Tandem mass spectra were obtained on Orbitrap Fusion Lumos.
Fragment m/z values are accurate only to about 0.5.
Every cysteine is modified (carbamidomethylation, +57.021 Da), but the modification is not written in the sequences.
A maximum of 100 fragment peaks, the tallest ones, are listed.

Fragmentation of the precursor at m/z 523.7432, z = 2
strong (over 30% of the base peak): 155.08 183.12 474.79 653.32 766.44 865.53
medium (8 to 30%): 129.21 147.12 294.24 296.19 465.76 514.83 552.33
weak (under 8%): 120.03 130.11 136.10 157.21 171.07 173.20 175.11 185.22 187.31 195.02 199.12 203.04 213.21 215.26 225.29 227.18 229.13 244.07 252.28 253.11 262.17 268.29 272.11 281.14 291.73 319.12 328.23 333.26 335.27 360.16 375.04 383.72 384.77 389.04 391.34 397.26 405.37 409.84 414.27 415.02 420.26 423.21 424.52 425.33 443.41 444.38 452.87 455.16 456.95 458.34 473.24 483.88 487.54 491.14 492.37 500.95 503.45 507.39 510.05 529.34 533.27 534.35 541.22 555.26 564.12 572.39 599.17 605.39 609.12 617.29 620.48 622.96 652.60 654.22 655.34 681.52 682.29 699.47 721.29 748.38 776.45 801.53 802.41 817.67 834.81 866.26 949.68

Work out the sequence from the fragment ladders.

The precursor, m/z 523.7432 with charge state 2+, has neutral mass 1045.472 Da.

y series, read from the C-terminus, beginning at water plus a proton (19.018):
y1 147.12: +128.10 = K/Q
y2 294.24: +147.12 = F
y3 423.21: +128.97 = E
y4 552.33: +129.12 = E
y5 653.32: +100.99 = T
y6 766.44: +113.12 = L/I
y7 865.53: +99.09 = V
Going from the last y ion to the whole peptide (MH+): 180.95 = residues not identified by this step

These steps get as far as <gap 180.95>VLTEEF(K/Q), leaving the gaps open. L stands for leucine or isoleucine, which have the same mass.

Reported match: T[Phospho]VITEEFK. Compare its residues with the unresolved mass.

T[Phospho] weighs 181.014, for the gap of 180.95.
The peptide's calculated mass is 1045.473 Da.

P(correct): 99%
Ion assignments:
* 766.44 = y6
* 653.32 = y5
* 183.12 = b2-H3PO4
* 865.53 = y7
* 474.79 = parent-H3PO4²⁺
* 296.19 = b3-H3PO4
* 294.24 = y2
* 129.21 = y1-H2O
* 552.33 = y4
* 514.83 = parent-H2O²⁺
* 147.12 = y1
* 120.03 = immonium F
* 655.34 = b6-H3PO4
* 397.26 = b4-H3PO4
* 423.21 = y3
* 253.11 = a2
* 281.14 = b2
* 802.41 = b7-H3PO4
* 654.22 = y5 M+1